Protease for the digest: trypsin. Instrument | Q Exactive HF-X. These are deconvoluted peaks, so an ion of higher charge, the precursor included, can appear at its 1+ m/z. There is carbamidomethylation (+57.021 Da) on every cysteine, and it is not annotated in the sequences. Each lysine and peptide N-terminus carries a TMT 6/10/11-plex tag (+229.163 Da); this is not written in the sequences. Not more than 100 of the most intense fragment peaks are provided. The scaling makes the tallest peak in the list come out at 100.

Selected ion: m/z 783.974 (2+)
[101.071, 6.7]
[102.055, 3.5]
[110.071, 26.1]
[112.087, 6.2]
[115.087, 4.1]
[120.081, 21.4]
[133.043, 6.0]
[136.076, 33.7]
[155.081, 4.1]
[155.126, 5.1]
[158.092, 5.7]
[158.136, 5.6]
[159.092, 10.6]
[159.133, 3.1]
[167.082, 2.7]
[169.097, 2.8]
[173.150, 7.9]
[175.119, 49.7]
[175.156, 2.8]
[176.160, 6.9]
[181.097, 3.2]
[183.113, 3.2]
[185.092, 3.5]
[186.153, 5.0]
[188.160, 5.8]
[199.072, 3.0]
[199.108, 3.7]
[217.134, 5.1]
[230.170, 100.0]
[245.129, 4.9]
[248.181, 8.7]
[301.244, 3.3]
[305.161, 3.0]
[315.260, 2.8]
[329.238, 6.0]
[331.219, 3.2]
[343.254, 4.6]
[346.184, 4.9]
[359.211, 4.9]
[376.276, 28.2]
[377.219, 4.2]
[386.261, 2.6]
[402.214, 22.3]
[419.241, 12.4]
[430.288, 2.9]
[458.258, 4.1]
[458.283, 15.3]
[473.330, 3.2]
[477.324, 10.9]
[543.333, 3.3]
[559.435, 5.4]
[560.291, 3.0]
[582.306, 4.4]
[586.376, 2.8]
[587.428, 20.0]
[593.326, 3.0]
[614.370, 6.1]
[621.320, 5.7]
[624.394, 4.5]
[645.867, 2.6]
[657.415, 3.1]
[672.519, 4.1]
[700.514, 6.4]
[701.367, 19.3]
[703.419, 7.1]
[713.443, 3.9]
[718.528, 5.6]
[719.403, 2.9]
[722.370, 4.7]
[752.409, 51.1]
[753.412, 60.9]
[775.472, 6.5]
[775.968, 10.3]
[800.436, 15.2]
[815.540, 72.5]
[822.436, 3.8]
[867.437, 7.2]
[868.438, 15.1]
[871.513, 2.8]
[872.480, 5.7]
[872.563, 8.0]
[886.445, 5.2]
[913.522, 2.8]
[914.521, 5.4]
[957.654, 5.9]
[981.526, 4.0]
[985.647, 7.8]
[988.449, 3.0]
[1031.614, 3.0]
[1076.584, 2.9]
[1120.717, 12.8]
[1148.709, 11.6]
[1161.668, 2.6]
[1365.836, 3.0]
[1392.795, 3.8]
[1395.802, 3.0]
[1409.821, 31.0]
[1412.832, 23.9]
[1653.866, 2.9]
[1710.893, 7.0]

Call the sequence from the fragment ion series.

The precursor at m/z 783.974 with charge 2+ has a neutral mass of 1565.933 Da.

y ions in order from the C-terminus, measured from water plus a proton (19.018):
y1 175.119: +156.101 = R
y3 419.241: +244.122 = a gap (could be F + P, or L/I + M, in either order)
y4 582.306: +163.065 = Y
y6 752.409: +170.103 = a gap (could be A + V, or G + L/I, in either order)
y7 867.437: +115.028 = perhaps D
Going from the last y ion to the whole peptide (MH+): 699.50 = a gap (could be K(+229.16) + L/I, after taking off the terminal +229.16, in either order)

b series, N-terminal end first, starting from the mass of a proton (1.007):
b1 587.428: +586.421 = K(+229.16) with the terminal +229.16
b2 700.514: +113.086 = L/I
b3 815.540: +115.026 = perhaps D
b4 872.563: +57.023 = G
b5 985.647: +113.084 = L/I
b6 1148.709: +163.062 = Y
Step from the final b ion to the whole peptide (MH+ - H2O): 400.22 = an unassigned stretch

The steps fix KL{115.026}GLY{244.122}R, where a mass stands for residues that they leave open. Each L may be isoleucine.

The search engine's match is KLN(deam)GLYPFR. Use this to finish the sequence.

115.026: N(deam), 115.027 by calculation
244.122: PF, 244.121 by calculation
Peptide mass: 1565.934 Da (calculated).

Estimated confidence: confident, 99%
Assignments:
112.09	immonium R-NH3
120.08	immonium F
136.08	immonium Y
158.09	y1-NH3
175.12	y1
230.17	tag ion
305.16	y2-NH3
402.21	y3-NH3
419.24	y3
559.44	a1
582.31	y4
587.43	b1
672.52	a2
700.51	b2
752.41	y6
815.54	b3
867.44	y7
872.56	b4
957.65	a5
985.65	b5
1120.72	a6
1148.71	b6